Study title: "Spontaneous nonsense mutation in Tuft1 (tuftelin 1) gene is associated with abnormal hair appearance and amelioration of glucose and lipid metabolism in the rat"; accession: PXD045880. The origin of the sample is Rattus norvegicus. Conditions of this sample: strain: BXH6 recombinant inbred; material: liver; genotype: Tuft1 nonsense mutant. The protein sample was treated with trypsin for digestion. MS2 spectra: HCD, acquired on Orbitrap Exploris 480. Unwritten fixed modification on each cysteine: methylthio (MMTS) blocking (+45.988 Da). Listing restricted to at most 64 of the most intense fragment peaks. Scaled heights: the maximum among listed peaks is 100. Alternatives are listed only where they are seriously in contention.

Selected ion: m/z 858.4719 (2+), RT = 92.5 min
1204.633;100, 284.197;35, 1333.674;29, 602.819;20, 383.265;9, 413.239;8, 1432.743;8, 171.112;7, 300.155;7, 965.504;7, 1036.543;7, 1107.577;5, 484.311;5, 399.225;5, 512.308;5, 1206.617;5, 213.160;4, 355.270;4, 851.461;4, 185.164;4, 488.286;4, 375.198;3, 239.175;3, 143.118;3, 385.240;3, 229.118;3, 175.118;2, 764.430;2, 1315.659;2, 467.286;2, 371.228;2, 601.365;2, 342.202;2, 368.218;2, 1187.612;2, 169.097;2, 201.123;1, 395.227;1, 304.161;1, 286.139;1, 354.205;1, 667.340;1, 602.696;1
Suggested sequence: GLLVEPAANSYLLAER, very strong, 99%
Formula: C77H126N20O24 | Monoisotopic mass: 1714.9254 Da | Matched intensity: 87% | Bond coverage: 14 of 15 | From protein: Protein-glutamine gamma-glutamyltransferase 2 (Tgm2, Q9WVJ6) | Position in protein: 564-579 | Neutral mass: 1714.929 Da | Stretches of unproven order: G1-L2
Ion assignments:
- 1204.633: y11+
- 284.197: b3+
- 1333.674: y12+
- 602.819: y11++
- 383.265: b4+
- 1432.743: y13+
- 171.112: b2+
- 965.504: y8+
- 1036.543: y9+
- 1107.577: y10+
- 484.311: a5+
- 512.308: b5+
- 213.160: int LV
- 355.270: a4+
- 851.461: y7+
- 185.164: int LV-CO
- 488.286: y4+
- 375.198: y3+
- 143.118: a2+
- 229.118: int VE
- 175.118: y1+
- 764.430: y6+
- 1315.659: y12-H2O+
- 601.365: y5+
- 342.202: int LVE
- 1187.612: y11-NH3+
- 169.097: int PA
- 201.123: int VE-CO
- 304.161: y2+
- 667.340: y12++